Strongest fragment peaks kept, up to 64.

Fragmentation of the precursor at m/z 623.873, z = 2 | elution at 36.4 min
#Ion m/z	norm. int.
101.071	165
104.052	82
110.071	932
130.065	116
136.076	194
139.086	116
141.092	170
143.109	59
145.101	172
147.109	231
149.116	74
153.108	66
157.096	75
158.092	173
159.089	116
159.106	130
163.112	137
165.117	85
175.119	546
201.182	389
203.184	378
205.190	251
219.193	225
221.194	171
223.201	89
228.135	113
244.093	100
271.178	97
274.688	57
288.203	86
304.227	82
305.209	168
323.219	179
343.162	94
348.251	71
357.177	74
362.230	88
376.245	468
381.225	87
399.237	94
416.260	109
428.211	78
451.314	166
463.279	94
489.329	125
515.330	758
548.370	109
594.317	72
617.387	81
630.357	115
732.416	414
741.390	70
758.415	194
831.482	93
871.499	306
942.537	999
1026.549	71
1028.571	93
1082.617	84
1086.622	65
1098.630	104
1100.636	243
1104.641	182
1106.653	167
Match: (+304.21)-ALQDVQIR
Match confidence: very strong, 99%
Mods: an iTRAQ 8-plex tag on the N-terminus | Molecular formula: C47[13C]7H95N16[15N]O16 | Monoisotopic mass: 1245.7348 Da | Backbone bonds with an ion: 7 of 7 | Precursor neutral mass: 1245.731 Da | Order taken from the database: none
Identified fragments: imm Q = 101.071; y1-NH3+ = 158.092; y1+ = 175.119; internal-VQ = 228.135; internal-QD = 244.093; y2-NH3+ = 271.178; y2+ = 288.203; internal-QDV = 343.162; a1+ = 348.251; internal-LQD = 357.177; b1+ = 376.245; y3-NH3+ = 399.237; y3+ = 416.260; b2+ = 489.329; y4+ = 515.330; b3+ = 617.387; y5+ = 630.357; b4+ = 732.416; y6-NH3+ = 741.390; y6+ = 758.415; b5+ = 831.482; y7+ = 871.499

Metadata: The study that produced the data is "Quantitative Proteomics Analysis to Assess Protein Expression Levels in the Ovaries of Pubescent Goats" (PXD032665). The specimen is from Capra hircus. The digest was prepared with trypsin. Source instrument: Q Exactive HF.